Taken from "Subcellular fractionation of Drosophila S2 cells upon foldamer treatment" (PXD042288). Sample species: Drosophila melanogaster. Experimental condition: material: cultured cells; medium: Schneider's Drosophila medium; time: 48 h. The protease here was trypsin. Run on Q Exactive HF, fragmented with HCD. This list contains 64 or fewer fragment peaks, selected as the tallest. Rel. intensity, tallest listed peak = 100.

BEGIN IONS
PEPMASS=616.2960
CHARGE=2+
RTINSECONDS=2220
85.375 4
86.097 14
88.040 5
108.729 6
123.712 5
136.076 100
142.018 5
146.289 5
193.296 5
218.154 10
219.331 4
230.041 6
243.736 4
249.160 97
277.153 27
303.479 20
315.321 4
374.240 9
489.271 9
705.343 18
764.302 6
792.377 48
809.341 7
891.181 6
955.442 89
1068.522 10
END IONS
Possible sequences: {"YLYSTDDNIK": "high, 99%"}
Modifications: none; Theoretical neutral mass: 1230.5768 Da; Mass error: +0.5 ppm; Share of listed intensity explained: 81%; From protein: 26S proteasome non-ATPase regulatory subunit 2 (Rpn1, Q9VW54); Location: 428-437; Taxon: Drosophila melanogaster; Order not shown by the fragments: T5-D6, N8-K10
Peak labels: 136.076 -> immonium Y | 249.160 -> a2 | 955.442 -> y8 | 792.377 -> y7 | 277.153 -> b2 | 705.343 -> y6 | 86.097 -> immonium L/I | 1068.522 -> y9 | 489.271 -> y4 | 374.240 -> y3 | 88.040 -> immonium D